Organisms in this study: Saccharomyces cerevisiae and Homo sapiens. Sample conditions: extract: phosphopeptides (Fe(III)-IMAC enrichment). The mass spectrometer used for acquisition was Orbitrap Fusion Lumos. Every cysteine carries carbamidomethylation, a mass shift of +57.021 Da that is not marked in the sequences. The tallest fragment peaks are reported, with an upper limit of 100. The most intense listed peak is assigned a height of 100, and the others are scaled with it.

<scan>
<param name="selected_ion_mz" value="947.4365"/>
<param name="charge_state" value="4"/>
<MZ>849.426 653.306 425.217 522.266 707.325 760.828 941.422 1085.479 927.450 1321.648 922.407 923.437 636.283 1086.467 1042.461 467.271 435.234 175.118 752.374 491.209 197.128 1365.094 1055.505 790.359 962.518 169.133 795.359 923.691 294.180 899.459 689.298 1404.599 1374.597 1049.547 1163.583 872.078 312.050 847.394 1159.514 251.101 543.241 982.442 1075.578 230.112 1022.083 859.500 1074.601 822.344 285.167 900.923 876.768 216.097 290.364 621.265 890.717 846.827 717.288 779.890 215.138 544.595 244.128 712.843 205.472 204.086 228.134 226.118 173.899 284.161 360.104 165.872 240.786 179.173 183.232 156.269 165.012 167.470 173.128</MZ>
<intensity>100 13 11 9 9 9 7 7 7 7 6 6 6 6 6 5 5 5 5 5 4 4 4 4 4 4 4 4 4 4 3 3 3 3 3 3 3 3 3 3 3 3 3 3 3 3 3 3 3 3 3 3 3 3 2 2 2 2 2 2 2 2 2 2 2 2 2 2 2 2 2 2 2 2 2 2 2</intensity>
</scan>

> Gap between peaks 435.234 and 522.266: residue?
The gap amounts to 87.032; the matching residue is serine (S) at residue mass 87.032.

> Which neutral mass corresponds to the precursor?
Subtract 1.00728 from the m/z and multiply the result by 4: 3785.717 Da.

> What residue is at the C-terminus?
Arginine, symbol R.

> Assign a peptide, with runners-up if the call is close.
{"RQS[Phospho]LAATNYSSNFSSLNSNTNQGTNSIPVMSPYR": 0.99}

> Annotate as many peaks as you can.
175.118 is y1+, 435.234 is y3+, 522.266 is y4+, 653.306 is y5+, 752.374 is y6+, 849.426 is y7+, 425.217 is y7++, 962.518 is y8+, 1049.547 is y9+, 1163.583 is y10+, 1321.648 is y12+, 285.167 is b2+, 636.283 is b5+, 707.325 is b6+, 922.407 is b8+, 1085.479 is b9+, 543.241 is b9++, 760.828 is b13++, 467.271 is b4-H3PO4+, 790.359 is b7-H2O+, 621.265 is b11-H2O++, 1404.599 is b26-NH3++, 169.133 is internal PV-CO, 197.128 is internal PV, 216.097 is internal TN, 226.118 is internal AAT-H2O, 228.134 is internal LN, 244.128 is internal AAT, 251.101 is internal YS, 1086.467 is b9+ iso1

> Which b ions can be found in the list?
b2, b5, b6, b8, b9 and b13.

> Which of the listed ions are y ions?
y1, y3, y4, y5, y6, y7, y8, y9, y10 and y12.